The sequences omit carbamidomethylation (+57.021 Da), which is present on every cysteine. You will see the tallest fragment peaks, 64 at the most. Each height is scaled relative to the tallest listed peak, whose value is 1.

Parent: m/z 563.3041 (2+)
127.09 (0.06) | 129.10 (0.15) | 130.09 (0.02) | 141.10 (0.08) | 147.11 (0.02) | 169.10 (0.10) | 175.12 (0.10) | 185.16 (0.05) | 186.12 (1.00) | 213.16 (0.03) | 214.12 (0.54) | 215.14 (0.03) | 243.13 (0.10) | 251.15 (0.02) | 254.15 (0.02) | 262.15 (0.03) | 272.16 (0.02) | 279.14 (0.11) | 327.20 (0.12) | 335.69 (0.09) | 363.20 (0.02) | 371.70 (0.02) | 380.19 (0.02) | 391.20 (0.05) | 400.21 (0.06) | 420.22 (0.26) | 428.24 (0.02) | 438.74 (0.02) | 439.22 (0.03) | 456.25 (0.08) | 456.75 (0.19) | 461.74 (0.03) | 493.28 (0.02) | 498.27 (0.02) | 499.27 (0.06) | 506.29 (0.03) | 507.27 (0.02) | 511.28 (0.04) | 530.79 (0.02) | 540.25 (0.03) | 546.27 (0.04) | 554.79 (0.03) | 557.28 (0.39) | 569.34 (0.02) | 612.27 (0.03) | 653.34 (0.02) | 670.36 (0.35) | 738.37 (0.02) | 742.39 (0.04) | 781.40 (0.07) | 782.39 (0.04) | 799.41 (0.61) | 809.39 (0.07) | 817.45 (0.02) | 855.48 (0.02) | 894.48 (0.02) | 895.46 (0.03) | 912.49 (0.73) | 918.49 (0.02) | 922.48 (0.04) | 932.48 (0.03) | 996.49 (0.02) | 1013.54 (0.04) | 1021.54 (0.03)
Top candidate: NVIELHGTSR
Probability: 99%
Other candidates: none found
Modified residues: none
Monoisotopic mass: 1124.5938 Da
Cleavages seen: 9 of 9
Precursor neutral mass: 1124.594 Da
Peaks accounted for: 186.12 is a2, 912.49 is y8, 799.41 is y7, 214.12 is b2, 557.28 is y5, 670.36 is y6, 420.22 is y4, 456.75 is y8 2+, 327.20 is b3, 279.14 is y5 2+, 175.12 is y1, 243.13 is internal IE, 335.69 is y6 2+, 456.25 is b4, 781.40 is y7-H2O, 400.21 is y7 2+, 391.20 is y7-H2O 2+, 185.16 is internal VI-CO, 782.39 is y7-NH3, 506.29 is y9 2+, 895.46 is y8-NH3, 540.25 is y5-NH3, 554.79 is precursor-NH3 2+, 213.16 is internal VI, 262.15 is y2, 439.22 is b4-NH3, 363.20 is y3, 894.48 is y8-H2O, 251.15 is internal LH, 380.19 is internal ELH, 493.28 is internal IELH, 653.34 is y6-NH3

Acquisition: Recorded for this sample: organism: Metallosphaera javensis; material: whole cells; treatment: none (host monoculture). Proteins were cut into peptides with trypsin. Instrument = Orbitrap Exploris 480; fragmentation = HCD.